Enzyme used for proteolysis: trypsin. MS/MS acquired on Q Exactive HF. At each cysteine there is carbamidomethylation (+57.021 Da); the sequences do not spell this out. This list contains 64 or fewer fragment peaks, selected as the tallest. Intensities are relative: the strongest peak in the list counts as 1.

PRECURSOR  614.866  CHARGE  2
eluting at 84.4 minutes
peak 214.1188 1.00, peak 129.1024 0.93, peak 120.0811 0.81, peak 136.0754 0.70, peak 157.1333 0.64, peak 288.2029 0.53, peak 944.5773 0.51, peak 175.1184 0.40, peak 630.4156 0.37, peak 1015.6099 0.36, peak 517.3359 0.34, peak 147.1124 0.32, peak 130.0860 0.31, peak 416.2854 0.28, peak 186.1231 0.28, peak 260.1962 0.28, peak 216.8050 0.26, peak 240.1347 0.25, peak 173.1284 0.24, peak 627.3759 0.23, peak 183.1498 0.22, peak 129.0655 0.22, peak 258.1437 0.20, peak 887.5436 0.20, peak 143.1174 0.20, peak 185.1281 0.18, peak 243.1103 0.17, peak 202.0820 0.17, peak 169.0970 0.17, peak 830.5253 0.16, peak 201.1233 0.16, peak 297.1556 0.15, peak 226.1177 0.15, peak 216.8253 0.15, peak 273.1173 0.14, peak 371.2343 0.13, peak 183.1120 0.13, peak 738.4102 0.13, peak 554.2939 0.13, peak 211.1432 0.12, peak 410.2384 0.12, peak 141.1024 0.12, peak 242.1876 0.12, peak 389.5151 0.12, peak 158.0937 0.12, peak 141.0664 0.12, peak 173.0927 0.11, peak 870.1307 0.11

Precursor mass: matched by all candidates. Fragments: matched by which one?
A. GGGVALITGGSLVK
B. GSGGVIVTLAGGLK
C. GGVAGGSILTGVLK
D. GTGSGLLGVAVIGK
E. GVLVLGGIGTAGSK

Option: C; peptide: GGVAGGSILTGVLK.

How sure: 99%
Explained peaks: 129.1024: y(1)-H2O; 130.0860: y(1)-NH3; 147.1124: y(1); 186.1231: a(3); 202.0820: internal GGS; 214.1188: b(3); 240.1347: internal GSI-H2O; 242.1876: y(2)-H2O; 258.1437: internal GSI; 260.1962: y(2); 273.1173: internal AGGS; 416.2854: y(4); 517.3359: y(5); 630.4156: y(6); 830.5253: y(8); 887.5436: y(9); 944.5773: y(10); 1015.6099: y(11)